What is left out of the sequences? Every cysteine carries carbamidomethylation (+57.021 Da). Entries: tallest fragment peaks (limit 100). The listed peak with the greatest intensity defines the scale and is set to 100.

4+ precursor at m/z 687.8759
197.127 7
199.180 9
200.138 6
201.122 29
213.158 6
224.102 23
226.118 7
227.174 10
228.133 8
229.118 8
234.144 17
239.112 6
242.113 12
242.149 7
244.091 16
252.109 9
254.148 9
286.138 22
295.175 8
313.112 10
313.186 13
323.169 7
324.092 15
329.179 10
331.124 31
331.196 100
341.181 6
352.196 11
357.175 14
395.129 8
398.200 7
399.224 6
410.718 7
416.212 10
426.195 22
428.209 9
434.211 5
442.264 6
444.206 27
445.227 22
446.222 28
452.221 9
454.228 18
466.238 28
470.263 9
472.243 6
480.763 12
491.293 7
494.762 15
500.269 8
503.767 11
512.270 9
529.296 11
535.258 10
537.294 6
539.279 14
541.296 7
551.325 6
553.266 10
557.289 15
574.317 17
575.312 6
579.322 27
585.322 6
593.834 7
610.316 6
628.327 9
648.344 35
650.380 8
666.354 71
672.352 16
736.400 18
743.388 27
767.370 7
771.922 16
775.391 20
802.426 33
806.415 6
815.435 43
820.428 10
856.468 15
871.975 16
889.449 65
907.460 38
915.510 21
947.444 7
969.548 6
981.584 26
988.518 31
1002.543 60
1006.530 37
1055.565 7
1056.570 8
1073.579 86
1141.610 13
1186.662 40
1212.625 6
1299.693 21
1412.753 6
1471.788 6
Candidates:
- ITHNLSPGSVISAGDLLASLDLKDPSK (99%)
Molecular formula: C120H202N32O41
Monoisotopic mass: 2747.4705 Da
Intensity explained: 74%
Order not fixed by the main ion series: I1-H3, P7-G8, G14-D15, D21-L22, S26-K27
Ions assigned:
* 197.127 = b2-H2O
* 199.180 = LL-CO internal
* 200.138 = NL-CO internal
* 201.122 = LS internal
* 213.158 = VI internal
* 224.102 = SPG-H2O internal
* 227.174 = LL internal
* 228.133 = NL internal
* 229.118 = DL internal
* 234.144 = y2
* 239.112 = TH internal
* 242.113 = SPG internal
* 244.091 = AGD internal
* 252.109 = HN internal
* 286.138 = GDL internal
* 313.186 = y3-H2O
* 329.179 = ISAG internal
* 331.124 = SAGD internal
* 331.196 = y3
* 341.181 = KDP internal
* 352.196 = b3
* 357.175 = AGDL internal
* 399.224 = GDLL internal
* 410.718 = b8++
* 428.209 = y4-H2O
* 445.227 = b9-H2O++
* 446.222 = y4
* 452.221 = HNLS internal
* 454.228 = b9++
* 466.238 = b4
* 494.762 = b10-H2O++
* 503.767 = b10++
* 537.294 = y10++
* 541.296 = PGSVIS internal
* 551.325 = a5
* 557.289 = y5-NH3
* 574.317 = y5
* 579.322 = b5
* 585.322 = y11-NH3++
* 593.834 = y11++
* 648.344 = b6-H2O
* 650.380 = y12++
* 666.354 = b6
* 736.400 = y14++
* 771.922 = y15++
* 802.426 = y7
* 815.435 = y16++
* 820.428 = b8
* 871.975 = y17++
* 889.449 = b9-H2O
* 907.460 = b9
* 915.510 = y8
* 988.518 = b10-H2O
* 1002.543 = y9
* 1006.530 = b10
* 1055.565 = y10-H2O
* 1056.570 = y10-H2O isotope
* 1073.579 = y10
* 1186.662 = y11
* 1471.788 = y14

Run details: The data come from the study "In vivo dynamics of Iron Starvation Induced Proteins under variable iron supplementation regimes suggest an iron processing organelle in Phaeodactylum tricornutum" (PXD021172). The biological material was derived from Phaeodactylum tricornutum. Sample details: material: cells. Peptides were produced with trypsin as the protease. Note that the instrument was Q Exactive Plus.